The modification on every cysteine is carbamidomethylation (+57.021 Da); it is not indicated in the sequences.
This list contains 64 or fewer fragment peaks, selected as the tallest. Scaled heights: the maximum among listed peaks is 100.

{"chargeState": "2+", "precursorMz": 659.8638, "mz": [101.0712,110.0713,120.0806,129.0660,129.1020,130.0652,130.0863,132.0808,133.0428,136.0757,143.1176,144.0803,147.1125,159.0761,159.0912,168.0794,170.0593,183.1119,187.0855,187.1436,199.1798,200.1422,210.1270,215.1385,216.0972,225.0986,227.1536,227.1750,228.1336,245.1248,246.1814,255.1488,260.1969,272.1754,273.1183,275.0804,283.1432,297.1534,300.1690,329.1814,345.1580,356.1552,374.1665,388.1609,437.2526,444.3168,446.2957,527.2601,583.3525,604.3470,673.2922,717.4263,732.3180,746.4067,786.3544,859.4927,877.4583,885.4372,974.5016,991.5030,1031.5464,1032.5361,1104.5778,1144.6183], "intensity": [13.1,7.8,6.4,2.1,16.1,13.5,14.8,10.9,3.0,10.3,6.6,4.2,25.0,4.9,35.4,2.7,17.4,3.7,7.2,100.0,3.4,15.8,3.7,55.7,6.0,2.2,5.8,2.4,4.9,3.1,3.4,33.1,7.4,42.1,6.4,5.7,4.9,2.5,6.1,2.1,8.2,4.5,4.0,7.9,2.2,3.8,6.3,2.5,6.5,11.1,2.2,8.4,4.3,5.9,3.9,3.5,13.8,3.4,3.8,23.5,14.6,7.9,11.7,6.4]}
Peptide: TLINCLCALIK
Conf.: very strong
Not ruled out: none in contention
Modifications: only the fixed ones
Chemical formula: C57H103N15O16S2
Precursor error: -1.4 ppm
Intensity explained: 45%
From protein: DNA polymerase (DASC09_001210, A0AAV5QDE4)
Order not shown by the fragments: T1-L2, A8-L9
What each peak is:
147.1125 y1
260.1969 y2
444.3168 y4
604.3470 y5
717.4263 y6
877.4583 y7
991.5030 y8
1104.5778 y9
215.1385 b2
129.1020 y1-H2O
130.0863 y1-NH3
187.1436 a2
345.1580 int LCA
388.1609 int INC
133.0428 immonium C(cam)

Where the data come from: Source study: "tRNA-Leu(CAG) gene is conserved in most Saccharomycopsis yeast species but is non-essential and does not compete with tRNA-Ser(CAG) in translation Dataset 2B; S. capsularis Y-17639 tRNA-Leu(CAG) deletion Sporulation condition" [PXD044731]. Taxonomy: Saccharomycopsis capsularis. Conditions of this sample: strain: NRRL Y-17639; genotype: tRNA-Leu(CAG) deletion; material: cells; treatment: sporulation condition; medium: YM agar; time: 24 days at 25 °C. The digesting enzyme was trypsin. Note that the instrument was Q Exactive. Multiply charged fragments may be listed at their singly charged m/z, since the data were charge-deconvoluted.